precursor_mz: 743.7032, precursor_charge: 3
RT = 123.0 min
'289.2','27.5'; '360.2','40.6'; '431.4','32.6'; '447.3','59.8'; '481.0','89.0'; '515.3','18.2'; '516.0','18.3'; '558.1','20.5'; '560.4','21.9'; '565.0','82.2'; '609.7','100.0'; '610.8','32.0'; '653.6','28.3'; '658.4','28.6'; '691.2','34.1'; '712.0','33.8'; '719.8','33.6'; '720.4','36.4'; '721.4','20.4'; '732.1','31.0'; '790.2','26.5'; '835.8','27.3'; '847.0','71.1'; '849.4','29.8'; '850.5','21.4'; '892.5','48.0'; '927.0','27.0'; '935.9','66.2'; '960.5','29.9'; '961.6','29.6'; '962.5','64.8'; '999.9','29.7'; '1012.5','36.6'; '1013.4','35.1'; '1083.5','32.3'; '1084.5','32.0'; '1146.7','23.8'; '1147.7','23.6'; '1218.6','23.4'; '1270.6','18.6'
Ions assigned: y3 +GGR at 289.2, y4 +A at 360.2, y5 +S at 447.3, y6 +L at 560.4, y7 +C[Carbamidomethyl] at 720.4, y8 +E at 849.4, y9 +Y at 1012.5, y10 +A at 1083.5, b7 at 960.5, b9 +SV at 1146.7, b10(2+) +A at 609.7, b11(2+) +Y at 691.2, b13(2+) +EC[Carbamidomethyl] at 835.8, b15(2+) +LS at 935.9, b17(2+) +AG at 999.9, b9-H2O(2+) at 565.0, y7 isotope at 721.4
Candidate peptides:
1. [TMT6plex]-AAFNNNVSVAYEC[Carbamidomethyl]LSAGGR, probability 0.99
Mods: a TMT 6/10/11-plex tag on the N-terminus and carbamidomethylation on C13
Formula: C92[13C]4H150N27[15N]O31S
Error: +1.4 ppm
Intensity explained: 47%
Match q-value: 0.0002
Protein match: Tubulin polyglutamylase complex subunit 1 (TPGS1, Q6ZTW0)
Position in protein: 114-132
Order not shown by the fragments: A1-V7, S8-V9, G18-R19

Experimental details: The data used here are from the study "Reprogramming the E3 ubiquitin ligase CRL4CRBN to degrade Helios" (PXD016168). Source species: Homo sapiens. Sample details: run type: fraction series; strain: Jurkat; material: cells; health: T-cell acute lymphoblastic leukemia cell line; time: 4 hours; tmt channels: vehicle (DMSO) x3, ALV1 1 µM, ALV2 1 µM; fraction: 7. Cleavage enzyme: trypsin. Mass spectrometer Orbitrap Fusion Lumos, fragmentation CID. Fragment masses are of low resolution, good to about 0.5 m/z.